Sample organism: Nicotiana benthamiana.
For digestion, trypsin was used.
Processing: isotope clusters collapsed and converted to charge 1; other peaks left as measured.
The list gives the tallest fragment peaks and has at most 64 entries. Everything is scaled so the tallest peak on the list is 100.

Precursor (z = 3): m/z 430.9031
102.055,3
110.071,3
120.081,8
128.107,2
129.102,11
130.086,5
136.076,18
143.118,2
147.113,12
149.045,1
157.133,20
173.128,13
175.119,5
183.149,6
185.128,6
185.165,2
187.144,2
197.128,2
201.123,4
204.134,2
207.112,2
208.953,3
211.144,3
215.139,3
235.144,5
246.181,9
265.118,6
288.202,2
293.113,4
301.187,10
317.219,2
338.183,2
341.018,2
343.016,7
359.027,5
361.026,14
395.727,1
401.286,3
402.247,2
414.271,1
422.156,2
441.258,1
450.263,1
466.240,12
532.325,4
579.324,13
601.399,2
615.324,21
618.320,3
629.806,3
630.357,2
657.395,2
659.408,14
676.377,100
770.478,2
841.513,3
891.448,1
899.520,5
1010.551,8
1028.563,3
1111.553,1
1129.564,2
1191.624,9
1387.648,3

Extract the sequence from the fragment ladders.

The precursor appears at m/z 430.9031 with charge 3+; its neutral mass is 1289.687 Da.

Starting from water plus a proton (19.018), the y series reads from the C-terminus:
y1 147.113: +128.095 = K
y2 204.134: +57.021 = G
y3 301.187: +97.053 = P
y4 414.271: +113.084 = L/I
y6 657.395: +243.124 = a gap consistent with D + K, or R + S
y7 770.478: +113.083 = L/I
y8 899.520: +129.042 = E
y9 1028.563: +129.043 = E
y10 1191.624: +163.061 = Y
Step from the last y ion to MH+: 99.07 = V

Together the steps give VYEEL<243.124>LPGK, with each open stretch written as its mass. Mass does not tell L from I, so L stands for either.

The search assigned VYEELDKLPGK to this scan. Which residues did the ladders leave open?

243.124 Da is DK, whose residues add up to 243.122.
The peptide's calculated mass is 1289.687 Da.

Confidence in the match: 99%
Assignments: imm Y 136.076, y1 147.113, y1-H2O 129.102, y3 301.187, y10 1191.624, y9-H2O 1010.551, a2 235.144, y8 899.520, y1-NH3 130.086, y9 1028.563, imm E 102.055, y6 657.395, y7 770.478, y2 204.134, int YEE 422.156, y8++ 450.263, y4 414.271, y8-H2O++ 441.258